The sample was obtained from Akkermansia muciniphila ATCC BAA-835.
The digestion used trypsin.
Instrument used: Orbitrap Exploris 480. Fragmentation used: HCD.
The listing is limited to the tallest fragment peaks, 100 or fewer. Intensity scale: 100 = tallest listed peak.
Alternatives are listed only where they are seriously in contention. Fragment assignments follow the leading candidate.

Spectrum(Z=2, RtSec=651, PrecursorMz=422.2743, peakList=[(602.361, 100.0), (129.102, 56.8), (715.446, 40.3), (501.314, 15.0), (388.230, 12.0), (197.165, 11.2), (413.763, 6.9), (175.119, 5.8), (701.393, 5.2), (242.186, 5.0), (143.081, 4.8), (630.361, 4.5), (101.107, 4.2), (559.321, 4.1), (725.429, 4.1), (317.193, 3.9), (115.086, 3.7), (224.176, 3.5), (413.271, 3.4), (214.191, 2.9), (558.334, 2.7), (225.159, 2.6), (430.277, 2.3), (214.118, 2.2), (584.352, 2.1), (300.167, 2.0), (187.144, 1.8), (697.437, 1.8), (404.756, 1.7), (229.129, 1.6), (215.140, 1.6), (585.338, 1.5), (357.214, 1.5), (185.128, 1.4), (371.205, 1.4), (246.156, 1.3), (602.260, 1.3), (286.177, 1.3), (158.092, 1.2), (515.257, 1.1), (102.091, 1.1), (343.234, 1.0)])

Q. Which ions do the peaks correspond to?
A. 175.12 y1, 246.16 y2, 317.19 y3, 388.23 y4, 501.31 y5, 602.36 y6, 715.45 y7, 242.19 b2, 343.23 b3, 158.09 y1-NH3, 229.13 y2-NH3, 300.17 y3-NH3, 371.21 y4-NH3, 584.35 y6-H2O, 585.34 y6-NH3, 697.44 y7-H2O, 224.18 b2-H2O, 225.16 b2-NH3, 101.11 a1, 214.19 a2, 413.27 precursor-H2O++, 413.76 precursor-NH3++, 115.09 internal-AA-CO, 143.08 internal-AA, 185.13 internal-LA, 187.14 internal-IT-CO, 214.12 internal-AAA, 215.14 internal-IT, 286.18 internal-TLA, 357.21 internal-TLAA

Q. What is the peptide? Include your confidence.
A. KITLAAAR (prob. 0.99)

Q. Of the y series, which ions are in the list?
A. y1, y2, y3, y4, y5, y6 and y7.

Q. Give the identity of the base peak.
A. m/z 602.361 corresponds to y6, i.e. the last 6 residues (TLAAAR), charge 1+.

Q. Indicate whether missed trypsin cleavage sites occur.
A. 1 skipped, after K1.

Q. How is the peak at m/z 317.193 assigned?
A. The ion at m/z 317.193 is y3, corresponding to the last 3 residues (AAR), charge 1+.